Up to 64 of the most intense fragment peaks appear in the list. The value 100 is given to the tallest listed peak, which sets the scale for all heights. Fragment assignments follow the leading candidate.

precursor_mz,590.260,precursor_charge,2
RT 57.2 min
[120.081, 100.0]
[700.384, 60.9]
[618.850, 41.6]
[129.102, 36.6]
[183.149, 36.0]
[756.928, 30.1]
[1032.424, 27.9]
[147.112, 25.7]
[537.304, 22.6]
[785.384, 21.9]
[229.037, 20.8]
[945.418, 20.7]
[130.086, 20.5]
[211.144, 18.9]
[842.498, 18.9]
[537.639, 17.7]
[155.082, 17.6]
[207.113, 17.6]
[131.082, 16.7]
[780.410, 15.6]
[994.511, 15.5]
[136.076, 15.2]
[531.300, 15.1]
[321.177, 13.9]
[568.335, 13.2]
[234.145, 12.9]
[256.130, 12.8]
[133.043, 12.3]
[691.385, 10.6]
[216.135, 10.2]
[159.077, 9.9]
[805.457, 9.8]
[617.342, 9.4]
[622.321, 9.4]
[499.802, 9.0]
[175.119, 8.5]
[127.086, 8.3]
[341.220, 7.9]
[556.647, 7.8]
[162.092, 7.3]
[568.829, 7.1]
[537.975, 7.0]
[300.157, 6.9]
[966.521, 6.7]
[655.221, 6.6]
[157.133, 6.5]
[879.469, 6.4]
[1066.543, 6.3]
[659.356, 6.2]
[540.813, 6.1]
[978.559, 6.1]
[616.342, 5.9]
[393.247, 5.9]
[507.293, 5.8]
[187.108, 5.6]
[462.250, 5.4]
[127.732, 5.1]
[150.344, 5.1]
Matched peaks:
* 120.081 = imm F
* 129.102 = y1-H2O
* 130.086 = y1-NH3
* 133.043 = imm C(cam)
* 136.076 = imm Y
* 147.112 = y1
* 207.113 = a2
* 393.247 = y3
* 507.293 = y4
* 622.321 = y5
* 655.221 = b5-H2O
* 785.384 = y6
* 945.418 = y7
Possible identities:
1. FSC(+57.02)YDNFVK, 99%
Modifications: carbamidomethylation on C3 | Formula: C54H74N12O16S | Bonds covered: 6 of 8 | Order not shown by the fragments: F1-S2, F7-V8

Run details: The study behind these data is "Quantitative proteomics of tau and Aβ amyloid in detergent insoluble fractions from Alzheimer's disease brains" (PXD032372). The sample material stems from Homo sapiens. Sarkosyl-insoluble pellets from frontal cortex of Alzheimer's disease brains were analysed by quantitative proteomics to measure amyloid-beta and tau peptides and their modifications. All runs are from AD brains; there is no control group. Recorded for this sample: material: frontal cortex; clinical group: Alzheimer's disease. Proteolytic enzyme: trypsin. Spectra were recorded on Orbitrap Eclipse using HCD fragmentation.